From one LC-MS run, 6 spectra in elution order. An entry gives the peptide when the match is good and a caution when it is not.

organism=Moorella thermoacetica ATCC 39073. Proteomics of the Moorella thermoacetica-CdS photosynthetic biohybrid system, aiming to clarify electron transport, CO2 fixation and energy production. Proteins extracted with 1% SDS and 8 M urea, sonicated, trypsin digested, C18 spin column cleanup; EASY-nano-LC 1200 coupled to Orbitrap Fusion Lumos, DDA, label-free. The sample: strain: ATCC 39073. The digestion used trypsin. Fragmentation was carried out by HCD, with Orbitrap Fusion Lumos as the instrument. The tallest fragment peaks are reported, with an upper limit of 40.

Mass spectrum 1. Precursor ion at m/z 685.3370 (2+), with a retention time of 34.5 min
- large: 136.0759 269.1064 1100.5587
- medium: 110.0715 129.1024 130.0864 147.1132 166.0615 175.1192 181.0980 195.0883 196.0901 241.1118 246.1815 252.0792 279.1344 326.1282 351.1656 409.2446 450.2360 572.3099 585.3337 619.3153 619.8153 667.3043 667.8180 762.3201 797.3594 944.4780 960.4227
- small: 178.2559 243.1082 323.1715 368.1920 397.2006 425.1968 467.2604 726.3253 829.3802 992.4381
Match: MHGVTEAAYYVK picked at isotope +1
Match probability: 99%
Annotated peaks: H immonium at 110.07, y1-H2O at 129.10, y1-NH3 at 130.09, Y immonium at 136.08, y1 at 147.11, HG internal at 195.09, a2 at 241.11, y2 at 246.18, b2 at 269.11, b3 at 326.13, a4 at 397.20, y3 at 409.24, b4 at 425.20, y4 at 572.31, y11²⁺ at 619.32, y11²⁺ 13C at 619.82, b7 at 726.33, b8 at 797.36, y8 at 944.48, b9 at 960.42, y10 at 1100.56

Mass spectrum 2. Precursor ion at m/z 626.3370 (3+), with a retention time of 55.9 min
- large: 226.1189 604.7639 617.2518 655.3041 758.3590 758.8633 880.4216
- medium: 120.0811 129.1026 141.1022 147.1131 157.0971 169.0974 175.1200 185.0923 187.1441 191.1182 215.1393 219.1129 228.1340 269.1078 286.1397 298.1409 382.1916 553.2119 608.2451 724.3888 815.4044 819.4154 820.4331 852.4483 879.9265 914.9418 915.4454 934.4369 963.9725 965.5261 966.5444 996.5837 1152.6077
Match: MHILC(cam)PQPQLVNAVQK picked at isotope +1
Match probability: 75%
Annotated peaks: y1-H2O at 129.10, y1 at 147.11, b2 at 269.11, b3 at 382.19, b5 at 655.30, b7 at 880.42, y9 at 996.58

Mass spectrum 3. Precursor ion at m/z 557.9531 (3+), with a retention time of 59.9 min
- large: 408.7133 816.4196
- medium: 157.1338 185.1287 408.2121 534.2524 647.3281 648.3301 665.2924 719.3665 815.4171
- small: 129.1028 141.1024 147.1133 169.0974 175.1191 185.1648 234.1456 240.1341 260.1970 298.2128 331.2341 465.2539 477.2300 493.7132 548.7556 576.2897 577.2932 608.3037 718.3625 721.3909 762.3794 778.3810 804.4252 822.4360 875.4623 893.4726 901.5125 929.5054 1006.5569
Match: IVHEELTALMGGGESK picked at isotope +1
Match probability: 99%
Annotated peaks: y1-H2O at 129.10, y1 at 147.11, a2 at 185.16, y2 at 234.15, b4²⁺ at 240.13, y5 at 477.23, y6 at 534.25, b5 at 608.30, y7 at 665.29, b6 at 721.39, y8 at 778.38, b7-H2O at 804.43, b7 at 822.44, b8-H2O at 875.46, b8 at 893.47, b9 at 1006.56

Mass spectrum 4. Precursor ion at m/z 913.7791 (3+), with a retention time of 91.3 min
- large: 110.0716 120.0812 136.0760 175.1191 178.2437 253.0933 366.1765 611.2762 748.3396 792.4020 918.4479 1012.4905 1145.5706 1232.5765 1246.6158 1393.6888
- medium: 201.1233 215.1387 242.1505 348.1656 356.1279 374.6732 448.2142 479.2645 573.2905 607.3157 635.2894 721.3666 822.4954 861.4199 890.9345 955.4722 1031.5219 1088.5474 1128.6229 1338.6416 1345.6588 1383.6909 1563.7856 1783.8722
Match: HDIIQNAYGYGLFTGGLGIHYGSER picked at isotope +1
Match probability: 99%
Annotated peaks: H immonium at 110.07, F immonium at 120.08, Y immonium at 136.08, y1 at 175.12, IQ internal at 242.15, b2 at 253.09, b3-H2O at 348.17, b3 at 366.18, y6²⁺ at 374.67, y4 at 448.21, b4 at 479.26, y11²⁺ at 573.29, b5 at 607.32, y5 at 611.28, b6 at 721.37, y6 at 748.34, b7 at 792.40, y7 at 861.42, y8 at 918.45, b8 at 955.47, b9 at 1012.49, y9 at 1031.52, y10 at 1088.55, y11 at 1145.57, b11 at 1232.58, y12 at 1246.62, b12 at 1345.66, y13 at 1393.69, y15 at 1563.79, y17 at 1783.87

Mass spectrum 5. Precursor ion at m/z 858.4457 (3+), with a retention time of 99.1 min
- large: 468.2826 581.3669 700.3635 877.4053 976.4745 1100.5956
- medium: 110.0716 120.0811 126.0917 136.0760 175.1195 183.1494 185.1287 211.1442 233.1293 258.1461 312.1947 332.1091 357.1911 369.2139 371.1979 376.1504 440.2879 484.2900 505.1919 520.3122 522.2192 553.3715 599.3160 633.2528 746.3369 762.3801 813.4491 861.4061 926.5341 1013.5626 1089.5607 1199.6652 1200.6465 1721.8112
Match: TGIPLTGVIPYDEQIVDYDIHSK
Match probability: 90%
Annotated peaks: H immonium at 110.07, Y immonium at 136.08, TGV internal at 258.15, PLT internal at 312.19, b4 at 369.21, PYD internal at 376.15, PLTGV internal at 468.28, y4 at 484.29, PYDE internal at 505.19, PLTGVI internal at 581.37, y5 at 599.32, PYDEQ internal at 633.25, PYDEQI internal at 746.34, y6 at 762.38, y14²⁺ at 861.41, y7 at 877.41, y8 at 976.47, y9 at 1089.56, y14 at 1721.81

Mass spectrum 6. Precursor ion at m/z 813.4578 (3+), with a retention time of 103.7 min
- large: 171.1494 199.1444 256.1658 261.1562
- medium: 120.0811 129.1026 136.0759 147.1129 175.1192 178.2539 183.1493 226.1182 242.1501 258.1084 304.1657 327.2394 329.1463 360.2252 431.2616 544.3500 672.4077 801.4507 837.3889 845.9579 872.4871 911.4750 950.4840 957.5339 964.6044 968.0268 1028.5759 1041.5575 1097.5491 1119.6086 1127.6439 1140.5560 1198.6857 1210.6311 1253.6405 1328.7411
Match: VVGVFIMGPHATELIAEGALAVNK picked at isotope +2
Match probability: 90%
Annotated peaks: F immonium at 120.08, y1-H2O at 129.10, y1 at 147.11, a2 at 171.15, b2 at 199.14, GAL internal at 242.15, b3 at 256.17, AEG internal at 258.11, y2 at 261.16, GVF internal at 304.17, AEGA internal at 329.15, y3 at 360.23, y4 at 431.26, y5 at 544.35, y7 at 672.41, y8 at 801.45, y17²⁺ at 845.96, y9 at 872.49, b18²⁺ at 911.48, y19²⁺ at 968.03, y20²⁺ at 1041.56, y22²⁺ at 1119.61, y13 at 1328.74